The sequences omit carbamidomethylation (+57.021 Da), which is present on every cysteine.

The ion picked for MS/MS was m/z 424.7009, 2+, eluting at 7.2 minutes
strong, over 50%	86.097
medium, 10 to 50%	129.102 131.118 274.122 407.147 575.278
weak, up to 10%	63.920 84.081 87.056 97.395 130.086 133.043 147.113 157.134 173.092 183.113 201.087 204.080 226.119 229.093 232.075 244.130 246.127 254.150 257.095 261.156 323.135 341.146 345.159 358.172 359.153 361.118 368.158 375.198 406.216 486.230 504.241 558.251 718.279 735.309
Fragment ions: 147.113 -> y1 +K, 261.156 -> y2 +N, 375.198 -> y3 +N, 504.241 -> y4 +E, 575.278 -> y5 +A, 735.309 -> y6 +C, 368.158 -> y6++, 274.122 -> b2 +LC, 345.159 -> b3 +A, 129.102 -> y1-H2O, 130.086 -> y1-NH3, 244.130 -> y2-NH3, 358.172 -> y3-NH3, 486.230 -> y4-H2O, 558.251 -> y5-NH3, 718.279 -> y6-NH3, 359.153 -> y6-H2O++, 246.127 -> a2, 173.092 -> int AE-CO, 201.087 -> int AE, 204.080 -> int CA-CO, 229.093 -> int NN, 232.075 -> int CA, 361.118 -> int CAE, 84.081 -> immonium K-NH3, 86.097 -> immonium L/I, 87.056 -> immonium N, 133.043 -> immonium C(cam)
Proposed peptide: LCAENNK (95%)
Modified residues: only the fixed ones | Chemical formula: C33H57N11O13S | Monoisotopic mass: 847.3858 Da | Mass error: +1.7 ppm | Intensity explained: 73% | Measured neutral mass: 847.387 Da | Order taken from the database: none

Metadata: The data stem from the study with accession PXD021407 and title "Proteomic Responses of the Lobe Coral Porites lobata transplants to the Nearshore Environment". The sample comes from Porites lobata. Peptides were generated by digestion with trypsin. Fragment spectra were generated by HCD and measured on Q Exactive.